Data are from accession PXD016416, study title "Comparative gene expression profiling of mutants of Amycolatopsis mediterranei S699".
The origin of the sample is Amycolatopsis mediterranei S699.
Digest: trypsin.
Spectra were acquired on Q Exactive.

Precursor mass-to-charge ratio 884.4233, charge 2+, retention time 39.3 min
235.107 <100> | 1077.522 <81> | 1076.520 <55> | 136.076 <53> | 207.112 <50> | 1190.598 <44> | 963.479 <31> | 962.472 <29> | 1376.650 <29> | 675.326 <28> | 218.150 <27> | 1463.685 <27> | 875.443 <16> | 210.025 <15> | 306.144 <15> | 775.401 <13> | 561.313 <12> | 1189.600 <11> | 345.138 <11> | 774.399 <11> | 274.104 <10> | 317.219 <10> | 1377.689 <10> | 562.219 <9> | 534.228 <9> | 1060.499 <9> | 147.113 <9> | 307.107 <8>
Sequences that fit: {"YAASGEINSTVDDQVAK": 0.99}
Explained intensity: 63%; Cleavages seen: 11 of 16; Taxon: Amycolatopsis mediterranei; Observed mass: 1766.832 Da; Residues whose order the peaks leave open: Y1-A2, S4-E6, D12-Q14
Ions assigned: 147.113 -> y1 | 218.150 -> y2 | 317.219 -> y3 | 675.326 -> y6 | 774.399 -> y7 | 875.443 -> y8 | 962.472 -> y9 | 1076.520 -> y10 | 1189.600 -> y11 | 235.107 -> b2 | 306.144 -> b3 | 207.112 -> a2 | 274.104 -> internal-SGE | 345.138 -> internal-ASGE | 136.076 -> imm. Y | 963.479 -> y9+i